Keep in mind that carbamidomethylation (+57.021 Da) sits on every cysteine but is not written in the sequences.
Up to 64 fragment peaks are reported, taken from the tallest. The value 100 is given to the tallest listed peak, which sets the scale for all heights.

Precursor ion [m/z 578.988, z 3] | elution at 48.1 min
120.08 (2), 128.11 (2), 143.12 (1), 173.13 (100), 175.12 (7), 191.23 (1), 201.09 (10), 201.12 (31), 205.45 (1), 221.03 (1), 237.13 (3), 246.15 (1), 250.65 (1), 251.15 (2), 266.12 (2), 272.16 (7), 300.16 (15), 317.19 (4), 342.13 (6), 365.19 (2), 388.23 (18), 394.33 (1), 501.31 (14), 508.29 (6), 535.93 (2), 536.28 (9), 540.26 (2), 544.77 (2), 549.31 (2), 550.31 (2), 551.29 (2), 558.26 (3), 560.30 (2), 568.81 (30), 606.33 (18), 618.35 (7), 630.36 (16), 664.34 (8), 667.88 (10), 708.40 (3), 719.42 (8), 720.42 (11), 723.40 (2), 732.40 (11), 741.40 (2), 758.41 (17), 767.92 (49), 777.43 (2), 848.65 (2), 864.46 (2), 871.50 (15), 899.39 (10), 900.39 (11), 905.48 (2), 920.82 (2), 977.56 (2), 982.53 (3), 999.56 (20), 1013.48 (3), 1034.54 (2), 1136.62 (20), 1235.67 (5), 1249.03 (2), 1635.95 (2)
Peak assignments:
y1: 175.12
y2: 246.15
y3: 317.19
y4: 388.23
y5: 501.31
y6: 630.36
y7: 758.41
y8: 871.50
y9: 999.56
y10: 1136.62
y10++: 568.81
y11++: 618.35
y12++: 667.88
y13++: 732.40
y14++: 767.92
b2: 201.12
b3: 272.16
b8: 864.46
y9-NH3: 982.53
y10-NH3++: 560.30
y13-H2O++: 723.40
a2: 173.13
internal-AE: 201.09
internal-VH: 237.13
internal-HQ: 266.12
internal-AEV: 300.16
internal-VHQ: 365.19
ID: SIAEVVHQLQEIAAAR
How sure: very strong, 99%
Also possible: none in contention
PTMs: none
Monoisotopic mass: 1733.9424 Da
Explained intensity: 75%
Protein match: Cyclin-G-associated kinase (GAK, O14976)
Residues: 305-320
Organism: Homo sapiens
Neutral mass: 1733.942 Da
Stretches of unproven order: S1-I2
Likely interfering peptide: HLGYSPEDIIGNIFR (3+, m/z 577.63): b2 251.15, y4 549.31, b5 558.26, y5 606.33, y6 719.42, b8 899.39

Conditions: The specimen is from Homo sapiens. Fragmentation = HCD.